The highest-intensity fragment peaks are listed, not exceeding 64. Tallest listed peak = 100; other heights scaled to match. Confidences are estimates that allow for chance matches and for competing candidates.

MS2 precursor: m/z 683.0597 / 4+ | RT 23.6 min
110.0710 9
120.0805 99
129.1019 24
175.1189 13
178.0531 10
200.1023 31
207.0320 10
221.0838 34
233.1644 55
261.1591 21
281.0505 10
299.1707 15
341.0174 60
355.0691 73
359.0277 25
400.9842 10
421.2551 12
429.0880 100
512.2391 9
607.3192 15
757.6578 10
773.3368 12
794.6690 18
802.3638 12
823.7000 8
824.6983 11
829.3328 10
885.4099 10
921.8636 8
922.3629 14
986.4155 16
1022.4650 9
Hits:
#1 FLAQVAEKDAGDDEAM[Oxidation]HYDADFVR | 0.90
Mods: oxidation on M16
Elemental formula: C118H173N31O42S
Calculated monoisotopic mass: 2728.2075 Da
Precursor error: +0.8 ppm
Explained intensity: 36%
Bonds covered: 7 of 23
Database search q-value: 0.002
Measured neutral mass: 2728.210 Da
Peak identities: 110.0710 [imm H] | 120.0805 [imm F] | 175.1189 [y1] | 233.1644 [a2] | 261.1591 [b2] | 299.1707 [int AQV] | 421.2551 [y3] | 607.3192 [y5] | 885.4099 [y7] | 921.8636 [y16++] | 922.3629 [y16++ isotope] | 1022.4650 [y8]

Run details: Recorded for this sample: material: biological traces on historical clothing; extract: SDS-PAGE single band, trypsin digest. Cleaved with trypsin. Analysis was carried out on Orbitrap Astral.